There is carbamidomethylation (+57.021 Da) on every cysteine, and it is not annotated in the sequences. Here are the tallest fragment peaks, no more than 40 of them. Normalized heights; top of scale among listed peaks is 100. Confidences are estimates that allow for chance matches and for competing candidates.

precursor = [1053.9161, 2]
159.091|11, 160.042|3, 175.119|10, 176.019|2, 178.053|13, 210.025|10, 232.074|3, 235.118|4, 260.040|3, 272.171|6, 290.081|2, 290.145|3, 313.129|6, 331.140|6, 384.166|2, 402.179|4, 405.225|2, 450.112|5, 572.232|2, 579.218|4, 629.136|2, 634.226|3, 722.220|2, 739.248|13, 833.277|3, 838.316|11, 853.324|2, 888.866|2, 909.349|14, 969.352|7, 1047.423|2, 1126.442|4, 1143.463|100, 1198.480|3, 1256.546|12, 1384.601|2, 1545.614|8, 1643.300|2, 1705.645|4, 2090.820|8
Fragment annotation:
y1 +R: 175.119
y2 +D: 290.145
y4 +CE: 579.218
y5 +C: 739.248
y6 +V: 838.316
y7 +A: 909.349
y9 +PH: 1143.463
y9^2: 572.232
y10 +L: 1256.546
y12 +CQ[Deamidated]: 1545.614
y13 +C: 1705.645
y13^2: 853.324
b3 +GSW: 331.140
b4 +A: 402.179
b10: 1198.480
y5-NH3: 722.220
y9-NH3: 1126.442
b3-H2O: 313.129
b4-H2O: 384.166
b7-H2O: 833.277
int(AC): 232.074
int(PH): 235.118
int(CQ[Deamidated]): 290.081
int(PHAV): 405.225
int(CCQ[Deamidated]): 450.112
immonium W: 159.091
Match: GSWACCQ[Deamidated]LPHAVCCEDR 0.99
Chemical formula: C84H127N27O29S4
Mass error: +0.0 ppm
Bonds covered: 11 of 16
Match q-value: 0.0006
Protein match: Progranulin (Grn, P28798)
Protein positions: 460-476
Protein's organism: Mus musculus
Precursor neutral mass: 2105.818 Da

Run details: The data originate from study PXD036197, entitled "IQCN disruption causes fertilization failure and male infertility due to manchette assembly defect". Species of origin: Mus musculus. Digestion was done with trypsin. Instrument of acquisition: Q Exactive HF. The peak lists were processed by MaxQuant, which moves fragments of known charge to their 1+ m/z.